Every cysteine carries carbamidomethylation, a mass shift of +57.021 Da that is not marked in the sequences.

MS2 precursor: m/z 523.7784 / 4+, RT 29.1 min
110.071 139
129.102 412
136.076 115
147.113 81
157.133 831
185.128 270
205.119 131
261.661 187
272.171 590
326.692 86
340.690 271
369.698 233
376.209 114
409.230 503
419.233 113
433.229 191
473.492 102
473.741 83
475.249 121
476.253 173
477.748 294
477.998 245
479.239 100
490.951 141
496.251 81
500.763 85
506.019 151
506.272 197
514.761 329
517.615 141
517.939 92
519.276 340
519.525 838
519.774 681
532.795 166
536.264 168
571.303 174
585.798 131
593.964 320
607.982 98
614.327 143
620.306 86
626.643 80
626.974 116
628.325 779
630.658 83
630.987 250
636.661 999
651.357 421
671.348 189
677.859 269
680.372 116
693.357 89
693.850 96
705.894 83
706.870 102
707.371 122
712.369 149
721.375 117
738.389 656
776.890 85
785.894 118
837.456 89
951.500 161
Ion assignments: y2 +PR 272.171 | y3 +H 409.230 | y3^2 205.119 | y4^2 +L 261.661 | y5 +E 651.357 | y6 +S 738.389 | y6^2 369.698 | y7 +V 837.456 | y7^2 419.233 | y8 +N 951.500 | y8^2 476.253 | y9^2 +L 532.795 | y10^2 +Y 614.327 | y11^2 +N 671.348 | y12^2 +A 706.870 | y15^3 +TEH 593.964 | y16^3 +K 636.661 | y16^4 477.748 | y17^4 +I 506.019 | b2 +AI 185.128 | b6 680.372 | b6^2 340.690 | b7^2 +A 376.209 | b8^2 +N 433.229 | b9^2 +Y 514.761 | b10^2 +L 571.303 | b11^2 +N 628.325 | b12^2 +V 677.859 | b13^2 +S 721.375 | b14^2 +E 785.894 | b13-H2O^2 712.369 | b14-H2O^2 776.890 | a2 157.133 | p-H2O^4 519.276 | p-NH3^4 519.525 | int KTEH 496.251 | immonium H 110.071 | immonium Y 136.076 | y16^4+i 477.998 | y17^4+i 506.272 | p-NH3^4+i 519.774 | y12^2+i 707.371
Likeliest peptide: AIKTEHANYLNVSELHPR
Confidence in the match: 0.99
Elemental formula: C92H146N28O28
Calculated monoisotopic mass: 2091.0861 Da
Measured neutral mass: 2091.084 Da
Order not shown by the fragments: T4-H6, P17-R18

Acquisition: Conditions of this sample: run type: standard. Spectra were acquired by HCD fragmentation. No biological sample was used; the peptides were synthesised.